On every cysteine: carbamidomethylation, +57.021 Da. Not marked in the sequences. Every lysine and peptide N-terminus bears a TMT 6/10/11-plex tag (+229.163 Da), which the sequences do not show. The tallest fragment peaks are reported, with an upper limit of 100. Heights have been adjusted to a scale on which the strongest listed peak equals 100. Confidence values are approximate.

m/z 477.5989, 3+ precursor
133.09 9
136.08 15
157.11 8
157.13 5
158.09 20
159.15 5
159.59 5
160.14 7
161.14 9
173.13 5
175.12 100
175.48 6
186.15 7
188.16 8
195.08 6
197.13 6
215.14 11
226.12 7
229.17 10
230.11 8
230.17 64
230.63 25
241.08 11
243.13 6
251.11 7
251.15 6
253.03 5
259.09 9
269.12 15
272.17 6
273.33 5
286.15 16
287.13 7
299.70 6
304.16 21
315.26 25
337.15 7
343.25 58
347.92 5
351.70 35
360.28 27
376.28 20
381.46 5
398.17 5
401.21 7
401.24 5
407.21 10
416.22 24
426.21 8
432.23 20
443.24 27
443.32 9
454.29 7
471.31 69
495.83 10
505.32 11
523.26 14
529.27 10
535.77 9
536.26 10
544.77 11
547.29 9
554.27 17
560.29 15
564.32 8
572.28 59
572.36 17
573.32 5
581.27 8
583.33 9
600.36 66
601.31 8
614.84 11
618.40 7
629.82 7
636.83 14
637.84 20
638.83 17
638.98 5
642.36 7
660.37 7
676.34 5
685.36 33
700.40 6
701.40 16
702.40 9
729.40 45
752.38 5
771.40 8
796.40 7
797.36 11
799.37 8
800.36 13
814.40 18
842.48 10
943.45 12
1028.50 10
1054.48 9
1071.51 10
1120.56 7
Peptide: LQEELERER (confidence 0.99)
Mods: only the fixed ones; Monoisotopic mass: 1429.7728 Da; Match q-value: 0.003; From protein: Protein bassoon (Bsn, O88737); Observed mass: 1429.775 Da
Peak identities:
175.12	y1+
471.31	b2+
600.36	b3+
230.17	tag ion
572.28	y4-NH3+
343.25	b1+
729.40	b4+
351.70	y5++
685.36	y5-NH3+
443.24	y3-NH3+
230.63	y3++
315.26	a1+
416.22	y6++
304.16	y2+
158.09	y1-NH3+
814.40	y6-NH3+
572.36	a3+
286.15	y2-H2O+
701.40	a4+
943.45	y7-NH3+
241.08	internal EE-H2O
544.77	y8++
215.14	internal EL-CO
842.48	b5+
407.21	y6-H2O++
536.26	y8-NH3++
1071.51	y8-NH3+
259.09	internal EE
443.32	a2+
583.33	b3-NH3+
535.77	y8-H2O++
564.32	b7++
157.11	y1-H2O+
454.29	b2-NH3+
287.13	y2-NH3+
243.13	internal EL

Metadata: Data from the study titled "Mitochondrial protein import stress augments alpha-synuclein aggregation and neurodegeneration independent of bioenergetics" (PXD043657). The sample was prepared from Mus musculus. Experimental condition: material: spinal cord, Triton X-100 insoluble fraction; extract: 0.5% Triton X-100 insoluble fraction. Cleaved with trypsin. Data acquired on Orbitrap Fusion Lumos.